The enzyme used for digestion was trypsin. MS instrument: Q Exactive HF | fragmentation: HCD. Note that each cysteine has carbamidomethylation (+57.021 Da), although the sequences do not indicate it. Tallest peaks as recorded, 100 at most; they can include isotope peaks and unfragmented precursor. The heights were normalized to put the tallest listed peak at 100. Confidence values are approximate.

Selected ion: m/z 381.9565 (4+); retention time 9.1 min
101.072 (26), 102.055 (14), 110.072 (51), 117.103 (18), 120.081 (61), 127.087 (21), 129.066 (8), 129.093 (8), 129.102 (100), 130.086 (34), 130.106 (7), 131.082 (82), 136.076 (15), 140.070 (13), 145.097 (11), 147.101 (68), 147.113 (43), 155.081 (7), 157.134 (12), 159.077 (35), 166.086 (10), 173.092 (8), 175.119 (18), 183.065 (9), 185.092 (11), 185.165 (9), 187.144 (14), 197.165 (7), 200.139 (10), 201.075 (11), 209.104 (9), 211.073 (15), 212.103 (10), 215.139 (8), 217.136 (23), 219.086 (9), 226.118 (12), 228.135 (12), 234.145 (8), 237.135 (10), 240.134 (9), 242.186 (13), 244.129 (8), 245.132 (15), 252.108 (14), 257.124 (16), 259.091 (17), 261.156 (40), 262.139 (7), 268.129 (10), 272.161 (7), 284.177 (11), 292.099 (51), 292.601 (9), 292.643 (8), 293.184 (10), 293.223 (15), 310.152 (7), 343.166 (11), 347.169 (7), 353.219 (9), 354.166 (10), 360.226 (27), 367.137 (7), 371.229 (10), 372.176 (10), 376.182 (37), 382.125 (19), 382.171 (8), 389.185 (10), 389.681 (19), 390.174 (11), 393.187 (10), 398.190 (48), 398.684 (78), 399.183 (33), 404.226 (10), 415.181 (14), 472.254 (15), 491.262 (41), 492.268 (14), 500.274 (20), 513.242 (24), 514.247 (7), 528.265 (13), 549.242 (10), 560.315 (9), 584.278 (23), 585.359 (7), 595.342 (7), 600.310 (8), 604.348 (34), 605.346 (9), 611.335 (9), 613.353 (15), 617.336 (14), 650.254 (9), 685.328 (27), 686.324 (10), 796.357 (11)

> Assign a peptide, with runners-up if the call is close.
LKEELVQTAHNDK
Assignment confidence: 99%

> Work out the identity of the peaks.
129.102,y1-H2O+
398.684,y7-NH3++
110.072,imm H
398.190,y7-H2O++
147.113,y1+
376.182,y3+
130.086,y1-NH3+
399.183,y7-NH3++ M+1
685.328,y6+
101.072,imm Q
513.242,y4+
584.278,y5+
500.274,b4+
257.124,y4++
613.353,b5+
102.055,imm E
242.186,b2+
343.166,y6++
796.357,y7-NH3+
371.229,b3+
354.166,int. EEL-H2O
372.176,int. EEL
353.219,b3-H2O+
292.643,y5++
244.129,y2-H2O+
262.139,y2+
595.342,b5-H2O+
514.247,y4+ M+1
367.137,int. HND
310.152,int. TAH
130.106,y1-H2O+ M+1
585.359,a5+

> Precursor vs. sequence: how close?
With a calculated m/z of 381.9559, the error comes to +1.7 ppm.

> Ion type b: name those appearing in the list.
b2, b3, b4 and b5.

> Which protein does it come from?
Cilia- and flagella-associated protein 52 (CFAP52, A8ILK1), residues 312 to 324; it is shared, with other genes numbering 1.

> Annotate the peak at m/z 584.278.
The identity of the m/z 584.278 peak is y5+: the last 5 residues (AHNDK), charge 1+.